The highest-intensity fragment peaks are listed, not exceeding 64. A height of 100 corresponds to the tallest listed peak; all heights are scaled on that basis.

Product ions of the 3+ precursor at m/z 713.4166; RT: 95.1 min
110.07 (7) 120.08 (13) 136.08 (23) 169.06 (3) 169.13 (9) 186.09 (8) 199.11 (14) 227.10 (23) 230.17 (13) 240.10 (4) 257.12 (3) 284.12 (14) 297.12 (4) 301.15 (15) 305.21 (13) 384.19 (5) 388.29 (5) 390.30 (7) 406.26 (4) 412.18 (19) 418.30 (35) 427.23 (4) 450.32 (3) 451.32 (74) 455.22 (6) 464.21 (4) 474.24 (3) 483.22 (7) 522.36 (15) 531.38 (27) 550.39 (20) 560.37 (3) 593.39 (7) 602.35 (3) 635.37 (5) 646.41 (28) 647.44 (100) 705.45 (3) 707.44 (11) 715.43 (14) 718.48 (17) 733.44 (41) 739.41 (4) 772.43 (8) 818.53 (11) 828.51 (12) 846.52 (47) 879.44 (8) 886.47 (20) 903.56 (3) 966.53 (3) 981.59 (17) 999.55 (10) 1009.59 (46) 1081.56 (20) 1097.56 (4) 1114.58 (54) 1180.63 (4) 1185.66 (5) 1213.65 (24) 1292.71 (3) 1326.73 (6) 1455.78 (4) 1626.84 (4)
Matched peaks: 451.32 (y1), 550.39 (y2), 647.44 (y3), 718.48 (y4), 903.56 (y6), 418.30 (b1), 531.38 (b2), 646.41 (b3), 733.44 (b4), 846.52 (b5), 1009.59 (b6), 1292.71 (b9), 715.43 (b4-H2O), 828.51 (b5-H2O), 390.30 (a1), 705.45 (a4), 818.53 (a5), 981.59 (a6), 186.09 (internal-GQ), 199.11 (internal-PE-CO), 227.10 (internal-PE), 257.12 (internal-GQA), 284.12 (internal-PEG), 412.18 (internal-PEGQ), 483.22 (internal-PEGQA), 136.08 (imm Y), 305.21 (cleaved tag)
Candidate: (tmtpro)-LIN(deam)SLYPEGQAPVK(tmtpro)
Conf.: high, 99%
Mods: a TMTpro tag on the N-terminus, deamidation on N3 and a TMTpro tag on K14
Elemental formula: C86[13C]14H162N18[15N]4O28
Mass error: -0.0 ppm
Intensity explained: 66%
Bond coverage: 12 of 13
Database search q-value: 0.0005
From protein: Transgelin-2 (Tagln2, Q9WVA4)
Residues: 65-78
Protein's organism: Mus musculus
Observed mass: 2137.228 Da
Order not fixed by the main ion series: P7-E8

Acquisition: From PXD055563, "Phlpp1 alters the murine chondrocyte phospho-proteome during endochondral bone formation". This one is from Mus musculus. The peptides result from digestion with trypsin. For these measurements the instrument was Orbitrap Fusion Lumos.